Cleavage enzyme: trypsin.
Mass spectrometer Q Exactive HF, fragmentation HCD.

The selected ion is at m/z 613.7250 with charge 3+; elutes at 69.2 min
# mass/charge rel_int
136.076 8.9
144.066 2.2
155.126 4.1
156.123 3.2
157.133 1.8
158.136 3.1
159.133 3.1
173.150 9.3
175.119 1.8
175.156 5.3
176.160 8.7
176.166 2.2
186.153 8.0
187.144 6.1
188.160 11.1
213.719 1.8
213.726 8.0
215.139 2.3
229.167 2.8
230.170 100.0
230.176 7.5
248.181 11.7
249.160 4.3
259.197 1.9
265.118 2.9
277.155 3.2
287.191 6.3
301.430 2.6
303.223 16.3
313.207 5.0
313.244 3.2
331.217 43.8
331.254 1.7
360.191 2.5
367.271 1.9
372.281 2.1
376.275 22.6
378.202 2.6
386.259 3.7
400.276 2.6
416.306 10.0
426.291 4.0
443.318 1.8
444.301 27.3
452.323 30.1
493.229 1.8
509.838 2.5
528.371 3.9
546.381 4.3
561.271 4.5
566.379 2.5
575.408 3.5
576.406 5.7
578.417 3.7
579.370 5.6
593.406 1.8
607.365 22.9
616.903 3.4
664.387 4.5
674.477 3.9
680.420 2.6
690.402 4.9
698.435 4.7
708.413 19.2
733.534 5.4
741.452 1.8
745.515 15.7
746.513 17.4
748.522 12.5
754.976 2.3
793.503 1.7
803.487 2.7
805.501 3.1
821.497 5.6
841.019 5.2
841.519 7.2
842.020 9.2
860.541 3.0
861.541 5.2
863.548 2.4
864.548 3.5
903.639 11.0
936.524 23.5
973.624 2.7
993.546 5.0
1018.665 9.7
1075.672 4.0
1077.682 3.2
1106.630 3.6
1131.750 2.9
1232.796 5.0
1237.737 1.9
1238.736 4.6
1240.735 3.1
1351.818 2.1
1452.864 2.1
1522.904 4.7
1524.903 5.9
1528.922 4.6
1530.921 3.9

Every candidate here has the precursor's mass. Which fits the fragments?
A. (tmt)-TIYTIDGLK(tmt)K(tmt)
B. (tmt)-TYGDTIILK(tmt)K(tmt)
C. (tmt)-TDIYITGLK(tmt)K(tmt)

A: (tmt)-TIYTIDGLK(tmt)K(tmt). The number of matched b and y ions is 21 for A, 7 for B and 10 for C.

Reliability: 99%
Identified fragments: imm(Y) at 136.076, TI-CO internal at 187.144, TI internal at 215.139, intact tag at 230.170, IY-CO internal at 249.160, YT internal at 265.118, IY internal at 277.155, a1 at 303.223, b1 at 331.217, IYT-H2O internal at 360.191, y2^2+ at 367.271, y1 at 376.275, IYT internal at 378.202, a2 at 416.306, b2-H2O at 426.291, b2 at 444.301, y4^2+ at 452.323, YTID internal at 493.229, y5^2+ at 509.838, GLK(tmt) internal at 528.371, y6^2+ at 566.379, a3 at 579.370, b3 at 607.365, y7^2+ at 616.903, a4 at 680.420, b4-H2O at 690.402, y8^2+ at 698.435, b4 at 708.413, y2 at 733.534, y9^2+ at 754.976, a5 at 793.503, b5-H2O at 803.487, b5 at 821.497, y4 at 903.639, b6 at 936.524, b7 at 993.546, y5 at 1018.665, b8 at 1106.630, y6 at 1131.750, y7 at 1232.796